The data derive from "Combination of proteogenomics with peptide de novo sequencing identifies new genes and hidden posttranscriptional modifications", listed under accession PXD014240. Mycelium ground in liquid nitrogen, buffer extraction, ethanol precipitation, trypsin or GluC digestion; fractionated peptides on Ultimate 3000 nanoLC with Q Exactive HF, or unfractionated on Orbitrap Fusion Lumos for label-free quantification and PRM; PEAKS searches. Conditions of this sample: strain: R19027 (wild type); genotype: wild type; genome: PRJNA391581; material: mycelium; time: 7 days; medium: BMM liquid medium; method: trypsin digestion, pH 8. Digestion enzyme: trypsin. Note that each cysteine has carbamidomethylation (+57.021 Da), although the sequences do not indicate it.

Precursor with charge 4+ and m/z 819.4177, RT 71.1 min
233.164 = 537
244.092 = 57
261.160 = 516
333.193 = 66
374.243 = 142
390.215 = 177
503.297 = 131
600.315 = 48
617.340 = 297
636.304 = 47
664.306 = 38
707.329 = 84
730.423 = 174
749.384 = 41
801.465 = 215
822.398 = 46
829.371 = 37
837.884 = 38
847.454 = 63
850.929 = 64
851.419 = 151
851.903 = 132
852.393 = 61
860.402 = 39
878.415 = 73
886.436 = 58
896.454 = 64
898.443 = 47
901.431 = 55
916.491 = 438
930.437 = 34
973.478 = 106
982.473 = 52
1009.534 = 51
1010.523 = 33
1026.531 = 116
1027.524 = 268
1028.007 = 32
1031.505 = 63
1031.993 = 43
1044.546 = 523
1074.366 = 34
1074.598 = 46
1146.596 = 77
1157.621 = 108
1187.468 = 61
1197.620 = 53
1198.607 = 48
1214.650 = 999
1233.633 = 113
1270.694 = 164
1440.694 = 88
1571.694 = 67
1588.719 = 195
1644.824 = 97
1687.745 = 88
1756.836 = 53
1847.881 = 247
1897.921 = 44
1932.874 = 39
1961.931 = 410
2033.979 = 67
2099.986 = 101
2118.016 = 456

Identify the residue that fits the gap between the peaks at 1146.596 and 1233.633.
Here the gap is 87.037, a match for serine (S) with its residue mass of 87.032.

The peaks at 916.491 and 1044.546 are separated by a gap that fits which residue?
The spacing comes out at 128.055. That corresponds to glutamine (Q), residue mass 128.059.

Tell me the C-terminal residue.
Residue: lysine (K).

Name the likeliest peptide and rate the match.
{"LFLAGDAAHIHSPAGGQGM(ox)NVGIQDAINLGWK": "high, 99%"}

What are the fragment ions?
y2: 333.193
y3: 390.215
y4: 503.297
y6: 730.423
y7: 801.465
y8: 916.491
y9: 1044.546
y10: 1157.621
y11: 1214.650
b2: 261.160
b3: 374.243
b9: 896.454
b10: 1009.534
b11: 1146.596
b12: 1233.633
b18++: 850.929
b19: 1847.881
b20: 1961.931
b22: 2118.016
y5-NH3: 600.315
y9-H2O: 1026.531
y9-NH3: 1027.524
y11-NH3: 1197.620
b16-H2O++: 749.384
b20-CH4SO: 1897.921
b22-H2O: 2099.986
a2: 233.164
int. QD: 244.092

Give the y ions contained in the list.
y2, y3, y4, y6, y7, y8, y9, y10 and y11.

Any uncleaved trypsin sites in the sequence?
Zero missed sites.

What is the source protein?
FAD-binding domain-containing protein (SMACR_02762, A0A8S8ZFP4), residues 317 to 348.